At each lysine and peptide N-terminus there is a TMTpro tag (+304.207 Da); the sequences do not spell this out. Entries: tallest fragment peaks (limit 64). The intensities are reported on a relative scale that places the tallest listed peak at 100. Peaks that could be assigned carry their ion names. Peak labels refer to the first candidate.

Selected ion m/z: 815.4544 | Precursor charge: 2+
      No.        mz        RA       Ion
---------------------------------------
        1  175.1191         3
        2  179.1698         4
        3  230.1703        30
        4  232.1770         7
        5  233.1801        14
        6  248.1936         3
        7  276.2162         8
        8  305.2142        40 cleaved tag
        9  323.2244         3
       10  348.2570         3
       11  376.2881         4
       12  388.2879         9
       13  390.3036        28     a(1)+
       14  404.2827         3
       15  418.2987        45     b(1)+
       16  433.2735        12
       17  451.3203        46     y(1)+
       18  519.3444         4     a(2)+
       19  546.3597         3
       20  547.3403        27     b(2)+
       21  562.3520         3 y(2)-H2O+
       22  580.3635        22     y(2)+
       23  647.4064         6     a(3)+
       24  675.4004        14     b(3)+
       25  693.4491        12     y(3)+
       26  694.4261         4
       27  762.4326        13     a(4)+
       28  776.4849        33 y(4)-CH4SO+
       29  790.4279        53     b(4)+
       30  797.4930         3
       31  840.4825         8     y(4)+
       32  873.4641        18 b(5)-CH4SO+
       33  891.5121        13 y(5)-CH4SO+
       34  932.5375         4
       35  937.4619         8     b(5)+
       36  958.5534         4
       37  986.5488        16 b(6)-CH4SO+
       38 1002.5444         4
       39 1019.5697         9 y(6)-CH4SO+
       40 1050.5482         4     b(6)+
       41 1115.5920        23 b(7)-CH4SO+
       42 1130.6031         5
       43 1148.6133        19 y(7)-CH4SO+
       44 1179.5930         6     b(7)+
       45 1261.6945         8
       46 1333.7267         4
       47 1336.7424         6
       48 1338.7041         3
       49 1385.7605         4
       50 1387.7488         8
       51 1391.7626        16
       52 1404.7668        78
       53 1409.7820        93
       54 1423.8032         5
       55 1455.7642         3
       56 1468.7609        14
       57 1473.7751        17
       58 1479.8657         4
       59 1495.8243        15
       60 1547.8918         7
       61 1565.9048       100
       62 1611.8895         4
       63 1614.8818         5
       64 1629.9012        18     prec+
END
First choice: IEQDM(+15.99)LEK - 0.99
Formula: C58[13C]14H122N12[15N]4O23S
Calculated mass: 1628.8941 Da
Explained intensity: 48%
Bonds covered: 7 of 7
Residues the ladder does not order: none

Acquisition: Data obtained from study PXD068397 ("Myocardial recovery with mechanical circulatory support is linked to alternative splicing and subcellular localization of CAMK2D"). The origin of the sample is Homo sapiens. The proteins had been digested by trypsin. Mass spectrometer used: Q Exactive HF-X. Peaks come from MaxQuant's processed lists, in which most multiply charged fragments are given as 1+.